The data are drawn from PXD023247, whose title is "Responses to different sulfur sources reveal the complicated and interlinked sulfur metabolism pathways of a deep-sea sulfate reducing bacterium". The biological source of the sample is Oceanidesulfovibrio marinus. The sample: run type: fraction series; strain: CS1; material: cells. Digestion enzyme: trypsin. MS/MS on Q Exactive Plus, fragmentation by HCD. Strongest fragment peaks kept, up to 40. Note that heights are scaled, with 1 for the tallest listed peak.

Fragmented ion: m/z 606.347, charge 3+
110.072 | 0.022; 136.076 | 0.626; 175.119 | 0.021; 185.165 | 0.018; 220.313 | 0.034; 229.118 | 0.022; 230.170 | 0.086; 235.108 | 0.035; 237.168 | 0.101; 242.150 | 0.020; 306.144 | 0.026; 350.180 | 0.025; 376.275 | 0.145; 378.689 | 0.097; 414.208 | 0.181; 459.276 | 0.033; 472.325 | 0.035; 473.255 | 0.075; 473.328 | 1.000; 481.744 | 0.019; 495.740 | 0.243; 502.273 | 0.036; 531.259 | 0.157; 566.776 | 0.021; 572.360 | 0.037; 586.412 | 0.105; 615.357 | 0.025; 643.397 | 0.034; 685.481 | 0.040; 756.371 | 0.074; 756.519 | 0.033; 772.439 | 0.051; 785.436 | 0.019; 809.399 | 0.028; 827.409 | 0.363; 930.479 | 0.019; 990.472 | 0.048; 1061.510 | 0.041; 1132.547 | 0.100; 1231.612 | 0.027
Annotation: 376.275 -> y1 | 473.328 -> y2 | 237.168 -> y2²⁺ | 586.412 -> y3 | 685.481 -> y4 | 756.519 -> y5 | 473.255 -> b2 | 756.371 -> b5 | 827.409 -> b6 | 990.472 -> b7 | 1061.510 -> b8 | 1132.547 -> b9 | 1231.612 -> b10 | 615.357 -> y10-H2O²⁺ | 809.399 -> b6-H2O | 235.108 -> internal-AY | 242.150 -> internal-AAV | 306.144 -> internal-AYA | 136.076 -> Imm-Y | 230.170 -> tag ion
First choice: [TMT6plex]-QDPEGAYAAVIPK[TMT6plex] (almost certain)
Modifications: a TMT 6/10/11-plex tag on the N-terminus and a TMT 6/10/11-plex tag on K13
Intensity explained: 73%
Residues whose order the peaks leave open: Q1-D2, P3-G5
Further peaks fit a co-eluting peptide: [TMT6plex]-TQLAEIDAQIQQAR, 3+, precursor 605.34. Ions: 175.119 -> y1 | 459.276 -> b2 | 502.273 -> y4 | 572.360 -> b3 | 643.397 -> b4 | 772.439 -> b5